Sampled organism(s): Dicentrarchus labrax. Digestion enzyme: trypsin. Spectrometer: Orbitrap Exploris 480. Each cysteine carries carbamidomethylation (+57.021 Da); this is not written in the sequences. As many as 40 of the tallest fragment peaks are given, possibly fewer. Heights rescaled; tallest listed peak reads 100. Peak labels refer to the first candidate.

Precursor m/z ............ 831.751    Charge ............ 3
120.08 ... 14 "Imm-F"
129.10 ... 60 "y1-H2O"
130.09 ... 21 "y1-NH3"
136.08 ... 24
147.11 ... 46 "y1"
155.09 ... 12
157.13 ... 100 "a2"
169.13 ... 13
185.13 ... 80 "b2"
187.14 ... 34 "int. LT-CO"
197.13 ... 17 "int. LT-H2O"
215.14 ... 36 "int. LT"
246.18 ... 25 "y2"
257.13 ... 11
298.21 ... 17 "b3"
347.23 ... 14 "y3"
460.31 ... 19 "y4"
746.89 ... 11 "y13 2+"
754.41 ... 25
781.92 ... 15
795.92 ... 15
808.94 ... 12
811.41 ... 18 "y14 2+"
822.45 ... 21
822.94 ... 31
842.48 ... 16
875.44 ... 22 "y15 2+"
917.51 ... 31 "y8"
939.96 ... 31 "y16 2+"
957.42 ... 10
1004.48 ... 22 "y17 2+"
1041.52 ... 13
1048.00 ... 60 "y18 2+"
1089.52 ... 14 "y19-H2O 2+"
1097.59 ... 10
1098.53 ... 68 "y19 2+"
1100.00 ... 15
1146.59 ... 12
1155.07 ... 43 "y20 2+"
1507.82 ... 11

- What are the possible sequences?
  AILTSEEQEDFEAIRGEDITVK 99%

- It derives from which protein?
  Inter-alpha-trypsin inhibitor heavy chain 2 (itih2, A0A8C4NZU9), residues 59 to 80.

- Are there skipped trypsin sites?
  Cleavage did not occur after R15; the total is 1.

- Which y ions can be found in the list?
  y1, y2, y3, y4, y8, y13, y14, y15, y16, y17, y18, y19 and y20.